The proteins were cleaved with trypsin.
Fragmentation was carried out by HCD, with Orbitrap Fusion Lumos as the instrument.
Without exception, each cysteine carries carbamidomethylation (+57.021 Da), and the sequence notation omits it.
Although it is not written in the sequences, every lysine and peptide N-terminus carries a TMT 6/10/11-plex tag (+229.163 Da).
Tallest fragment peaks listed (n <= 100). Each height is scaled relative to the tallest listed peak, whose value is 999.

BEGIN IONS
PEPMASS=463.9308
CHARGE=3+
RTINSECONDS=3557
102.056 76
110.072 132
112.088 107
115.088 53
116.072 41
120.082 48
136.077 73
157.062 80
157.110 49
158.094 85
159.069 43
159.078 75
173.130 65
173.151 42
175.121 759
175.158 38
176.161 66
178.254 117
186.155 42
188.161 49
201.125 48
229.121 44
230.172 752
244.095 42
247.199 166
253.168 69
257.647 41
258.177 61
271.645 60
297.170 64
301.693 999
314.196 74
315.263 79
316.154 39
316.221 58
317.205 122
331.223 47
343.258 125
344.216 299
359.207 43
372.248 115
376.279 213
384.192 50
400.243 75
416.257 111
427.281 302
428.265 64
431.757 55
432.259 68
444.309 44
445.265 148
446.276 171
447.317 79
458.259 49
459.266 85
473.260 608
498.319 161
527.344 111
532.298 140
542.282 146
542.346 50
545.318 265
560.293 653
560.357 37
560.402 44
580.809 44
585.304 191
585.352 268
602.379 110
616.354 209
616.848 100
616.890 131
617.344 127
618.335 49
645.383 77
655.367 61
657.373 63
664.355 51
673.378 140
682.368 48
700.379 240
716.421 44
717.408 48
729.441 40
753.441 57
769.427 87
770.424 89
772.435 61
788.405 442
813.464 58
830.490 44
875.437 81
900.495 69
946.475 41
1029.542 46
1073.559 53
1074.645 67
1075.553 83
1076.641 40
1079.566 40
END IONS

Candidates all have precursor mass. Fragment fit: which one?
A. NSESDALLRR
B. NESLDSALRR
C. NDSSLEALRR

Final answer: B, NESLDSALRR. Compare the matched b and y ions: 7 for A, 17 for B and 7 for C.

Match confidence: 0.99
Interpreted peaks: 102.056 = immonium E | 112.088 = immonium R-NH3 | 157.110 = y1-H2O+ | 158.094 = y1-NH3+ | 159.078 = internal SA | 173.130 = internal SL-CO | 175.121 = y1+ | 201.125 = internal SL | 229.121 = internal LD | 230.172 = whole tag | 258.177 = y4++ | 301.693 = y5++ | 314.196 = y2-NH3+ | 316.154 = internal SLD | 316.221 = a1+ | 331.223 = y2+ | 344.216 = b1+ | 359.207 = y6++ | 427.281 = y3-NH3+ | 428.265 = internal SALR | 444.309 = y3+ | 445.265 = a2+ | 458.259 = precursor-NH3+++ | 459.266 = y8++ | 473.260 = b2+ | 498.319 = y4-NH3+ | 532.298 = a3+ | 542.282 = b3-H2O+ | 560.293 = b3+ | 585.352 = y5-NH3+ | 602.379 = y5+ | 645.383 = a4+ | 655.367 = b4-H2O+ | 673.378 = b4+ | 700.379 = y6-NH3+ | 717.408 = y6+ | 788.405 = b5+ | 813.464 = y7-NH3+ | 830.490 = y7+ | 875.437 = b6+ | 900.495 = y8-NH3+ | 946.475 = b7+ | 1029.542 = y9-NH3+